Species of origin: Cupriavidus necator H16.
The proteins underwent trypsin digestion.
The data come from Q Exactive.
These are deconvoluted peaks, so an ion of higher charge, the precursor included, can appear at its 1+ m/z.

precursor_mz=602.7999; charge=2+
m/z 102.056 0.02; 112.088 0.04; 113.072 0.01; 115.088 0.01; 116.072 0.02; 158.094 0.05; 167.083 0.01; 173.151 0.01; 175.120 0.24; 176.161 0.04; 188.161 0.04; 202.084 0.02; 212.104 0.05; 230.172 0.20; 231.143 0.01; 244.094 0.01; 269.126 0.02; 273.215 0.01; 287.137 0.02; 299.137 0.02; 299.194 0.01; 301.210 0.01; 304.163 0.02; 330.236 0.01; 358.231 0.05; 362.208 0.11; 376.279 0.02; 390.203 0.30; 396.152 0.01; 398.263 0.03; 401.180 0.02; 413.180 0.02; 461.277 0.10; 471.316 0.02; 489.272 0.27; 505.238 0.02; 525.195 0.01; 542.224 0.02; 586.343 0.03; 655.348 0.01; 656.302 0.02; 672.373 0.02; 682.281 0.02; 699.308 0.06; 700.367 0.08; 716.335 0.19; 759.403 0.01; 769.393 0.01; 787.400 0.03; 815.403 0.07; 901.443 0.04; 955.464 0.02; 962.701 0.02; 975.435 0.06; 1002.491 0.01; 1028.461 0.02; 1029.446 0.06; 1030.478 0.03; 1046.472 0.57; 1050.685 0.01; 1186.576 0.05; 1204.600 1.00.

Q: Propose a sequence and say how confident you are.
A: (tmt)-C(cam)VPNSNER (almost certain, 99%)

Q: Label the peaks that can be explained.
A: immonium E (102.056), immonium R-17 (112.088), y1-17 (158.094), y1 (175.120), whole tag (230.172), y2-17 (287.137), PNS internal (299.137), y2 (304.163), a1 (362.208), b1 (390.203), y3-17 (401.180), PNSN internal (413.180), a2 (461.277), b2 (489.272), y4 (505.238), PNSNE internal (542.224), a4 (672.373), y6-17 (699.308), b4 (700.367), y6 (716.335), a5 (759.403), b5-18 (769.393), b5 (787.400), y7 (815.403), b6 (901.443), a7 (1002.491), b7 (1030.478), precursor (1204.600)